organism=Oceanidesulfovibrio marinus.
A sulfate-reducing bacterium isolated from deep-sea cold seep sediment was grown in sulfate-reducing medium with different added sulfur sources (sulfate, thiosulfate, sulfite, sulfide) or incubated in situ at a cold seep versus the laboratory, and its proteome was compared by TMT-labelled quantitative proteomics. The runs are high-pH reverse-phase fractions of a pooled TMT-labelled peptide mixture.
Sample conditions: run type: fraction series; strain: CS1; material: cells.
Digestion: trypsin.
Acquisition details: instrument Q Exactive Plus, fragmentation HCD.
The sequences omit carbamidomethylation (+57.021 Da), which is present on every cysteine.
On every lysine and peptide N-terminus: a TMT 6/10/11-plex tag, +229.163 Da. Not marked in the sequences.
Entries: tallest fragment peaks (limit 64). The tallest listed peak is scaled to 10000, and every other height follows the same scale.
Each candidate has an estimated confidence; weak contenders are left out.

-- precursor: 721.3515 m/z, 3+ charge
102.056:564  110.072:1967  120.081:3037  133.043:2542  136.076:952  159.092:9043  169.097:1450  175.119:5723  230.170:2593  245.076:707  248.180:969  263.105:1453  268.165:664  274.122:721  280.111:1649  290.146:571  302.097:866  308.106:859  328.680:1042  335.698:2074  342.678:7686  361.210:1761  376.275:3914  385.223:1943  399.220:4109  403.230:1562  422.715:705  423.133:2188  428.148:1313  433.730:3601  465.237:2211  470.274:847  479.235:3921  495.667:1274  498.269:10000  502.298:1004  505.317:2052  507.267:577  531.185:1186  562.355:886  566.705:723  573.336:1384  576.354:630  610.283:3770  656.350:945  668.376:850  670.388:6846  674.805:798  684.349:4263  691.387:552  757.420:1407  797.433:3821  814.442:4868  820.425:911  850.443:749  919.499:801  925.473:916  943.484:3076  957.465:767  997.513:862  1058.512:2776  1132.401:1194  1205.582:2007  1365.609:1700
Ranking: {"MHWLCFDEGSPAVLDR": "99%"}
Formula: C93[13C]4H145N24[15N]O27S2
Monoisotopic mass: 2161.0288 Da
Matched intensity: 80%
Cleavages seen: 15 of 15
Neutral mass: 2161.033 Da
Peak identities:
102.056:564(imm. E)  110.072:1967(imm. H)  120.081:3037(imm. F)  133.043:2542(imm. C(cam))  136.076:952(?)  159.092:9043(imm. W)  169.097:1450(int(PA))  175.119:5723(y1)  230.170:2593(tag ion)  245.076:707(int(DE))  248.180:969(?)  263.105:1453(int(FD))  268.165:664(int(PAV))  274.122:721(int(LC))  280.111:1649(int(CF-CO))  290.146:571(y2)  302.097:866(int(DEG))  308.106:859(int(CF))  328.680:1042(?)  335.698:2074(y6++)  342.678:7686(b3++)  361.210:1761(b1)  376.275:3914(?)  385.223:1943(y3-H2O)  399.220:4109(b4++)  403.230:1562(y3)  422.715:705(?)  423.133:2188(int(CFD))  428.148:1313(?)  433.730:3601(?)  465.237:2211(?)  470.274:847(a2)  479.235:3921(b5++)  495.667:1274(?)  498.269:10000(b2)  502.298:1004(y4)  505.317:2052(?)  507.267:577(?)  531.185:1186(?)  562.355:886(?)  566.705:723(?)  573.336:1384(y5)  576.354:630(?)  610.283:3770(b7++)  656.350:945(a3)  668.376:850(?)  670.388:6846(y6)  674.805:798(b8++)  684.349:4263(b3)  691.387:552(?)  757.420:1407(y7)  797.433:3821(b4)  814.442:4868(y8)  820.425:911(?)  850.443:749(?)  919.499:801(?)  925.473:916(y9-H2O)  943.484:3076(y9)  957.465:767(b5)  997.513:862(?)  1058.512:2776(y10)  1132.401:1194(?)  1205.582:2007(y11)  1365.609:1700(y12)